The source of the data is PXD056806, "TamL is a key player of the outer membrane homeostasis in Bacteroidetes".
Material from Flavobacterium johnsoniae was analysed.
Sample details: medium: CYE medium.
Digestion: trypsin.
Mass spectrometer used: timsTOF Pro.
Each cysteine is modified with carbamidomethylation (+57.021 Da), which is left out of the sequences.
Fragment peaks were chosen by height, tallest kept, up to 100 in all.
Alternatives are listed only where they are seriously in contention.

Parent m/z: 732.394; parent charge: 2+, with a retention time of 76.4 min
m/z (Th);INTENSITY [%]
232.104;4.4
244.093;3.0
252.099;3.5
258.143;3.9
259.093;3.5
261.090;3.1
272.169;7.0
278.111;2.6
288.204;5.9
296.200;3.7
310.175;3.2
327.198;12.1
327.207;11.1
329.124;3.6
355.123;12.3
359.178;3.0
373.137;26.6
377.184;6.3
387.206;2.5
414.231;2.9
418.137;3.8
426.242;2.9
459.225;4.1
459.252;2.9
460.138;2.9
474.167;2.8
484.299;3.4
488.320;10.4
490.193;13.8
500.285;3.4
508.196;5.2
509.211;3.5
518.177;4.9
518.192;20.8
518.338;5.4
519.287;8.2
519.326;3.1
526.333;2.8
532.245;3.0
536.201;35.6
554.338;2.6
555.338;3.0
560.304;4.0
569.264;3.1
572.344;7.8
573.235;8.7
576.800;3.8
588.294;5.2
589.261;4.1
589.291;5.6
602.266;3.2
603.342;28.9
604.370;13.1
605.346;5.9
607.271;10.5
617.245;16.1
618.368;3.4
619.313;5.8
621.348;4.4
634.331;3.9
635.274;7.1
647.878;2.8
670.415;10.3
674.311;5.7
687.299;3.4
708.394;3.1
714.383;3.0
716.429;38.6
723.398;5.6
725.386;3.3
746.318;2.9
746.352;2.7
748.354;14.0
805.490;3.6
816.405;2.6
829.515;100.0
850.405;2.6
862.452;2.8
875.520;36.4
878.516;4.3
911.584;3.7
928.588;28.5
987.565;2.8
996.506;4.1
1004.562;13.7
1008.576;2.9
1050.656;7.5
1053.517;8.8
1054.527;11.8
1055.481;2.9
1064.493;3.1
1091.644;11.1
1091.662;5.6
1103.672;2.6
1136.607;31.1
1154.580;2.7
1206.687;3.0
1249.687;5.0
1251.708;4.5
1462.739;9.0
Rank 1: EENYVLLDSIIR [confident, 99%]
Calculated monoisotopic mass: 1462.7668 Da; Matched intensity: 44%; Taxon: Flavobacterium johnsoniae; Precursor neutral mass: 1462.773 Da; Stretches of unproven order: S9-I10, I11-R12
Interpreted peaks: 288.204 y2, 488.320 y4, 603.342 y5, 716.429 y6, 829.515 y7, 928.588 y8, 1091.644 y9, 259.093 b2, 373.137 b3, 536.201 b4, 635.274 b5, 748.354 b6, 355.123 b3-H2O, 518.192 b4-H2O, 607.271 a5, 723.398 precursor-H2O^2, 244.093 EN internal, 377.184 NYV internal